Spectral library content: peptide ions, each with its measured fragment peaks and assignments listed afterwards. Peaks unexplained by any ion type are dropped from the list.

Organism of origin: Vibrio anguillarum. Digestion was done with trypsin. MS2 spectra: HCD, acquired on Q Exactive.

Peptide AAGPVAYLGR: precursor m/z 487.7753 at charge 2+
70.066/999 [imm(P)]
72.082/548 [imm(V)]
86.097/579 [imm(L/I)]
112.087/33 [imm(R-NH3)]
115.087/366 [a2]
127.087/276 [int(GP-CO)]
136.076/131 [imm(Y)]
143.082/213 [b2]
155.082/433 [int(GP)]
158.092/29 [y1-NH3]
169.134/281 [int(PV-CO)]
175.119/44 [y1]
197.129/46 [int(PV)]
200.104/49 [b3]
254.150/31 [int(GPV)]
345.225/31 [y3]
508.288/43 [y4]
579.328/162 [y5]
Chance of being right: 0.99

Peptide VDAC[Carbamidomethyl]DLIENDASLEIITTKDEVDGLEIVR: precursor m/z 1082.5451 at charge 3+
229.118/158 [int(DL)]
232.075/154 [int(AC[Carbamidomethyl])]
243.134/198 [int(IE)]
276.065/587 [int(C[Carbamidomethyl]D)]
286.140/283 [b3]
330.166/95 [int(SLE)]
342.203/95 [int(DLI)]
347.102/684 [int(DAC[Carbamidomethyl])]
387.271/203 [y3]
389.149/404 [int(C[Carbamidomethyl]DL)]
401.203/84 [int(ASLE)]
418.175/85 [a4]
446.171/103 [b4]
460.187/224 [int(AC[Carbamidomethyl]DL)]
462.130/395 [int(DAC[Carbamidomethyl]D)]
516.315/90 [y4]
543.188/108 [b5-H2O]
561.198/262 [b5]
646.288/105 [a6]
656.271/99 [b6-H2O]
674.282/263 [b6]
686.420/999 [y6]
737.891/113 [y13 2+]
794.434/84 [y14 2+]
801.444/192 [y7]
850.971/88 [y15 2+]
900.516/103 [y8]
1029.563/262 [y9]
1051.075/149 [y19 2+]
1108.585/92 [y20 2+]
1144.586/296 [y10]
1165.610/209 [y21 2+]
1221.121/109 [y22-H2O 2+]
1230.130/307 [y22 2+]
1272.680/183 [y11]
1286.671/159 [y23 2+]
1287.171/275 [y23 2+ isotope]
1343.208/88 [y24 2+]
1373.730/224 [y12]
1474.777/281 [y13]
1587.865/276 [y14]
1700.936/91 [y15]
1829.992/90 [y16]
Chance of being right: 0.99

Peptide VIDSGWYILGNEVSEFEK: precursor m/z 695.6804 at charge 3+
147.113/292 [y1]
159.092/690 [imm(W)]
171.113/69 [int(LG)]
172.072/173 [int(GN)]
185.165/999 [a2]
187.108/77 [int(VS)]
201.124/83 [int(ID-CO)]
213.160/276 [b2]
216.098/64 [int(NE-CO)]
217.082/148 [int(SE)]
226.083/73 [int(NE-H2O)]
229.119/88 [int(ID)]
244.094/149 [int(NE)]
244.107/147 [int(GW)]
249.124/72 [int(EF-CO)]
249.160/168 [int(YI-CO)]
258.145/177 [y2-H2O]
276.156/156 [y2]
277.119/96 [int(EF)]
277.156/82 [int(YI)]
285.156/64 [int(LGN)]
301.115/174 [int(GNE)]
328.187/71 [b3]
331.141/278 [int(SGW)]
364.151/62 [int(SEF)]
407.172/90 [int(GWY)]
423.224/325 [y3]
446.167/158 [int(DSGW)]
494.204/124 [int(SGWY)]
552.267/128 [y4]
639.299/462 [y5]
658.320/141 [b6]
738.367/302 [y6]
793.389/64 [a7]
821.383/196 [b7]
867.408/65 [y7]
934.468/57 [b8]
981.450/60 [y8]
1021.453/62 [y9-NH3]
1038.474/346 [y9]
1151.558/118 [y10]
Chance of being right: 0.99

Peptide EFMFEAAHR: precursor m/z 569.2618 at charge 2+
84.045/142 [imm(E-H2O)]
102.055/66 [a1]
104.053/346 [imm(M)]
110.072/67 [imm(H)]
120.081/999 [imm(F)]
158.092/24 [y1-NH3]
175.119/251 [y1]
249.123/344 [a2]
251.121/87 [int(FM-CO)]
259.108/59 [b2-H2O]
277.118/219 [b2]
279.116/36 [int(FM)]
312.178/40 [y2]
365.685/24 [y6 2+]
383.215/51 [y3]
390.149/51 [b3-H2O]
431.206/21 [y7 2+]
454.252/118 [y4]
583.295/105 [y5]
730.363/120 [y6]
861.404/48 [y7]
Chance of being right: 0.99